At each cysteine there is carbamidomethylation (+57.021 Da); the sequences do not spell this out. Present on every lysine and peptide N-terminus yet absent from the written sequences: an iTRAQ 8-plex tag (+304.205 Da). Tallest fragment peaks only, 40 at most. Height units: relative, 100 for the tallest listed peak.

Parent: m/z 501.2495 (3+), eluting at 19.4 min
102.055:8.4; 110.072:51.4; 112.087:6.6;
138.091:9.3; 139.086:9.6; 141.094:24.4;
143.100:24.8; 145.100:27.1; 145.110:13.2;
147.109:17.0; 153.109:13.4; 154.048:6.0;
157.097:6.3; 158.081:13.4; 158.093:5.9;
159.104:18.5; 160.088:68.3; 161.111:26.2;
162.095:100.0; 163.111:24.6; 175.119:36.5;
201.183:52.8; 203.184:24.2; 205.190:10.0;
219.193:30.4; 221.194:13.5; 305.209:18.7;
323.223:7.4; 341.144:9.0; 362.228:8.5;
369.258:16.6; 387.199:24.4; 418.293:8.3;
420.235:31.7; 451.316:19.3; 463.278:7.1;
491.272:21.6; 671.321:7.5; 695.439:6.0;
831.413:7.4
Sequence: DAPQDFHPDR, 99%
Modifications: only the fixed ones; Formula: C58[13C]7H96N19[15N]O21; Calculated mass: 1500.7264 Da; Cleavages seen: 5 of 9; Measured neutral mass: 1500.727 Da; Residues whose order the peaks leave open: P3-D5, F6-H7, P8-D9
Assigned peaks: 110.072 immonium H; 112.087 immonium R-NH3; 158.093 y_1-NH3+; 175.119 y_1+; 305.209 tag ion; 341.144 internal PQD; 387.199 y_3+; 420.235 b_1+; 463.278 a_2+; 491.272 b_2+; 671.321 y_5+; 831.413 b_5+

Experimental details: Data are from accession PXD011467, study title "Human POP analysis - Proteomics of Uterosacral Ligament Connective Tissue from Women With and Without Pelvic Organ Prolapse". The sample was obtained from Homo sapiens. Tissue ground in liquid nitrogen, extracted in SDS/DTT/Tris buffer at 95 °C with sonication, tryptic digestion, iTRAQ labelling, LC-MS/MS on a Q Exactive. Conditions of this sample: material: uterosacral ligament connective tissue. Protease: trypsin. The instrument in this experiment was Q Exactive.